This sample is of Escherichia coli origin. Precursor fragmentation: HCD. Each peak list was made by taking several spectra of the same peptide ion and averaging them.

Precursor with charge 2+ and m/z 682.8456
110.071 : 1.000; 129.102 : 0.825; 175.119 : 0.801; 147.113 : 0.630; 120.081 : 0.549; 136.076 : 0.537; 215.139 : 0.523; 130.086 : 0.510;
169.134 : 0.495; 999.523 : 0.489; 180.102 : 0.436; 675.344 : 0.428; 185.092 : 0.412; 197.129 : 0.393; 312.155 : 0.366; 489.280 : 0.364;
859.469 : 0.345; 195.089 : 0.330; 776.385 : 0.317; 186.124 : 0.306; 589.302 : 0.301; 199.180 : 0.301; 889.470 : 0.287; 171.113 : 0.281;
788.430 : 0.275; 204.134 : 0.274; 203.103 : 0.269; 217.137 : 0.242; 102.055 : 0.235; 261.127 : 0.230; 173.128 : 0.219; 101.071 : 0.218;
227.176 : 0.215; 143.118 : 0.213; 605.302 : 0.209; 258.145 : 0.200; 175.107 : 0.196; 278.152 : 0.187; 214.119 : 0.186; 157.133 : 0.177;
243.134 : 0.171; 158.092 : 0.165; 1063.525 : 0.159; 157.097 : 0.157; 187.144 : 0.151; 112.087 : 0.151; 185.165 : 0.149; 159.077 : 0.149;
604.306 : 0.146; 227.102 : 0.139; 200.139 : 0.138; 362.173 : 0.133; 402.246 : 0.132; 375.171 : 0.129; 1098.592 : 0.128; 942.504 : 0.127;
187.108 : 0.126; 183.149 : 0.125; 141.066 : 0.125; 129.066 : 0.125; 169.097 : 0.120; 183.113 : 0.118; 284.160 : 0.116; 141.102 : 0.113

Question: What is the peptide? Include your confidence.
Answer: TTVGM(ox)ALADSLNR
Confidence in the match: high, 99%

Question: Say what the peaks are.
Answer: [(112.087, "imm R-17"), (158.092, "y1-17"), (175.107, "a2"), (175.119, "y1"), (185.092, "b2-18"), (203.103, "b2"), (258.145, "TVG internal"), (284.160, "b3-18"), (375.171, "VGM(ox)A internal"), (402.246, "y3"), (489.280, "y4"), (604.306, "y5"), (675.344, "y6"), (788.430, "y7"), (859.469, "y8"), (942.504, "y9-64"), (999.523, "y10-64"), (1063.525, "y10"), (1098.592, "y11-64")]

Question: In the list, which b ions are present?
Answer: b2.

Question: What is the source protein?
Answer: Shikimate kinase 2 (aroL, P0A6E1), residues 16 to 28.

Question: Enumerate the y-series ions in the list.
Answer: y1, y3, y4, y5, y6, y7, y8 and y10.